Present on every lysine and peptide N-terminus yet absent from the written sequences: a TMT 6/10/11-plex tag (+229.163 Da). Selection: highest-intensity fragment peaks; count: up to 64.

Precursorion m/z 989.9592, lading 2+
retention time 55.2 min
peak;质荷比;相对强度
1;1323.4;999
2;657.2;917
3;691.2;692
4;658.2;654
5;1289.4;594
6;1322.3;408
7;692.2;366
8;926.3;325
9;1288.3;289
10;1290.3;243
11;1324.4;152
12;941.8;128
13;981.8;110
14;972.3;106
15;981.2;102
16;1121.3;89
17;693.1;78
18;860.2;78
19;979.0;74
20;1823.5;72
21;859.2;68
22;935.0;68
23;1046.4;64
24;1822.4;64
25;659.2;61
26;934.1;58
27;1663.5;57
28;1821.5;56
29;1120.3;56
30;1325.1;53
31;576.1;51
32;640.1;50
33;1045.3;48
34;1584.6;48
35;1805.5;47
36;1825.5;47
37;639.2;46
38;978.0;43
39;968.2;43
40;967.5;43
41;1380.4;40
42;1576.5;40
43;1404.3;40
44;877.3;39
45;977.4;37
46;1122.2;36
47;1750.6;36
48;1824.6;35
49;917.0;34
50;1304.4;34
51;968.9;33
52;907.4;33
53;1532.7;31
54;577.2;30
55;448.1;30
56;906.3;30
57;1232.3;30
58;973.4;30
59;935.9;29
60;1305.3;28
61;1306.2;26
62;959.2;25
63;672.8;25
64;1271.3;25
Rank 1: SMQDGWGESDGPVTGAR
P(correct): 0.90
Modified residues: only the fixed ones
Elemental formula: C79[13C]4H128N23[15N]O30S
Calculated mass: 1977.9053 Da
Explained intensity: 39%
Protein: Trinucleotide repeat-containing gene 6B protein (TNRC6B, Q9UPQ9)
Organism: Homo sapiens
Matched peaks: 657.2 y7; 691.2 b4; 1322.3 b10; 692.2 b4 13C; 1288.3 y13; 981.8 prec-NH3^2; 859.2 y9; 934.1 b6; 1120.3 b8; 576.1 b3; 640.1 y7-NH3; 1045.3 y11; 639.2 y7-H2O; 1304.4 b10-H2O; 448.1 b2; 906.3 a6; 1271.3 y13-NH3

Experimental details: Derived from Homo sapiens. Recorded for this sample: strain: WM3918; material: melanoma cells; genotype: CRKL overexpression; extract: anti-V5 immunoprecipitation; multiplexed groups: V5-tagged CRKL bait (6 replicates) and untagged CRKL control (5 replicates). Peptides were generated by digestion with trypsin. For these measurements the instrument was Orbitrap Fusion Lumos and fragmentation was done by CID. Fragment masses are of low resolution, good to about 0.5 m/z.